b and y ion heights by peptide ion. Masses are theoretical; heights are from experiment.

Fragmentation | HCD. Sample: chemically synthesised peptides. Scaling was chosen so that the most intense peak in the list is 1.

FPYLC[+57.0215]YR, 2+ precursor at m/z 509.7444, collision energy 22
436.210 1.000 "y6++"
774.360 0.400 "y5"
245.128 0.160 "b2"
611.297 0.150 "y4"
498.213 0.120 "y3"
871.413 0.120 "y6"
387.684 0.100 "y5++"
408.192 0.050 "b3"
521.276 0.020 "b4"
175.119 0.010 "y1"
338.182 0.010 "y2"

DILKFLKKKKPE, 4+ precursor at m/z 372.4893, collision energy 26
420.280 1.000 "y10+++"
509.326 0.450 "y8++"
573.374 0.270 "y9++"
245.113 0.150 "y2"
457.974 0.140 "y11+++"
148.060 0.070 "y1"
373.208 0.070 "y3"
382.585 0.070 "y9+++"
435.792 0.070 "y7++"
229.118 0.060 "b2"
379.250 0.050 "y6++"
501.303 0.050 "y4"
629.398 0.040 "y5"
629.916 0.040 "y10++"
339.887 0.030 "y8+++"
757.493 0.020 "y6"

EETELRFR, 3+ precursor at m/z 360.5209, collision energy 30
411.235 1.000 "y6++"
296.190 0.780 "y4++"
360.711 0.480 "y5++"
322.187 0.210 "y2"
175.119 0.150 "y1"
475.756 0.130 "y7++"
239.648 0.080 "y3++"
478.288 0.010 "y3"
591.373 0.010 "y4"

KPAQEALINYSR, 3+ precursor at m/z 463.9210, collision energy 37
539.257 1.000 "y4"
652.341 0.430 "y5"
625.330 0.420 "b6"
738.414 0.400 "b7"
425.214 0.250 "y3"
554.293 0.240 "b5"
175.119 0.230 "y1"
262.151 0.180 "y2"
765.425 0.120 "y6"
226.155 0.090 "b2"
297.192 0.080 "b3"
277.650 0.020 "b5++"
836.462 0.020 "y7"
851.499 0.020 "b8"
313.169 0.010 "b6++"

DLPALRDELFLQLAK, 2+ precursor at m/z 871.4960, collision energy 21
813.983 1.000 "y14++"
757.440 0.130 "y13++"
706.383 0.120 "b12++"
762.925 0.100 "b13++"
798.443 0.070 "b14++"
147.113 0.060 "y1"
218.150 0.060 "y2"
1283.699 0.060 "b11"
1524.842 0.060 "b13"
459.293 0.050 "y4"
1411.758 0.050 "b12"
1595.879 0.050 "b14"
331.234 0.040 "y3"
642.353 0.040 "b11++"
1170.615 0.040 "b10"
781.420 0.030 "b7"
910.463 0.030 "b8"
961.572 0.030 "y8"
1023.547 0.030 "b9"
572.377 0.020 "y5"
585.811 0.020 "b10++"
666.393 0.020 "b6"
719.445 0.020 "y6"
832.529 0.020 "y7"
1076.599 0.020 "y9"

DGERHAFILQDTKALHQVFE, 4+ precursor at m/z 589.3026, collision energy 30
295.129 1.000 "y2"
463.728 0.731 "b8++"
654.338 0.642 "b17+++"
611.652 0.612 "b16+++"
641.812 0.597 "b11++"
407.186 0.567 "b7++"
148.060 0.507 "y1"
584.299 0.358 "b10++"
520.270 0.343 "b9++"
333.651 0.299 "b6++"
687.361 0.284 "b18+++"
536.793 0.239 "y9++"
926.448 0.224 "b8"
916.974 0.194 "b16++"
813.364 0.179 "b7"
595.258 0.164 "b5"
298.133 0.149 "b5++"
666.295 0.104 "b6"
394.197 0.075 "y3"
522.256 0.075 "y4"
692.336 0.075 "b12++"
714.878 0.075 "y12++"
1039.532 0.075 "b9"
528.271 0.060 "b14+++"
659.315 0.060 "y5"
771.420 0.060 "y13++"
843.436 0.060 "y7"
848.444 0.060 "b15++"
458.199 0.045 "b4"
658.336 0.045 "y11++"
844.954 0.045 "y14++"
791.902 0.030 "b14++"
880.473 0.030 "y15++"
1030.537 0.030 "b18++"
981.003 0.015 "b17++"

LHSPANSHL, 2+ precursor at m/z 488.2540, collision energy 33
251.150 1.000 "b2"
725.358 0.450 "y7"
638.326 0.390 "y6"
338.182 0.260 "b3"
269.161 0.230 "y2"
422.707 0.220 "b8++"
431.712 0.210 "y8++"
707.347 0.130 "b7"
356.193 0.100 "y3"
470.236 0.090 "y4"
541.273 0.060 "y5"
620.315 0.050 "b6"
319.666 0.010 "y6++"

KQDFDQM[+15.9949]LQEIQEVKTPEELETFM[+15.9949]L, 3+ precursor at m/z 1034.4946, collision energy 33
279.137 1.000 "y2"
640.285 0.280 "b10++"
426.206 0.220 "y3"
634.283 0.190 "b5"
989.483 0.140 "b16++"
372.188 0.120 "b3"
825.377 0.120 "b13++"
1022.461 0.120 "b8"
1167.052 0.120 "b19++"
762.342 0.100 "b6"
1279.562 0.100 "b10"
455.192 0.090 "b7++"
909.377 0.090 "b7"
575.763 0.070 "b9++"
1150.520 0.070 "b9"
519.256 0.060 "b4"
527.253 0.060 "y4"
696.827 0.050 "b11++"
1102.531 0.050 "b18++"
1223.594 0.050 "b20++"
1392.646 0.050 "b11"
257.161 0.040 "b2"
760.856 0.040 "b12++"
874.912 0.040 "b14++"
511.734 0.030 "b8++"
769.380 0.030 "y6"
1288.115 0.030 "b21++"
1338.639 0.030 "b22++"
381.674 0.020 "b6++"
656.296 0.020 "y5"
938.959 0.020 "b15++"
976.482 0.020 "y16++"
1124.518 0.020 "y9"
132.102 0.010 "y1"

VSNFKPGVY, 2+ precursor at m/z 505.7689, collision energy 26
911.462 1.000 "y8"
824.430 0.930 "y7"
187.108 0.490 "b2"
182.081 0.460 "y1"
710.387 0.370 "y6"
435.224 0.350 "y4"
829.457 0.330 "b8"
563.319 0.290 "y5"
730.388 0.130 "b7"
412.719 0.090 "y7++"
448.219 0.090 "b4"
456.235 0.090 "y8++"
301.151 0.080 "b3"
415.232 0.030 "b8++"
281.150 0.020 "y2"
576.314 0.020 "b5"
365.698 0.010 "b7++"

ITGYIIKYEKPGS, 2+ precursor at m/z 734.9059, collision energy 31
260.124 1.000 "y3"
435.224 0.470 "b4"
678.364 0.430 "y12++"
921.504 0.400 "y8"
808.420 0.370 "y7"
548.308 0.340 "b5"
627.840 0.280 "y11++"
680.325 0.280 "y6"
215.139 0.250 "b2"
388.219 0.220 "y4"
1034.588 0.190 "y9"
1254.673 0.180 "y11"
272.160 0.120 "b3"
1209.688 0.120 "b10"
1081.593 0.110 "b9"
517.262 0.100 "y5"
599.329 0.090 "y10++"
952.550 0.090 "b8"
661.392 0.070 "b6"
517.798 0.060 "y9++"
461.256 0.050 "y8++"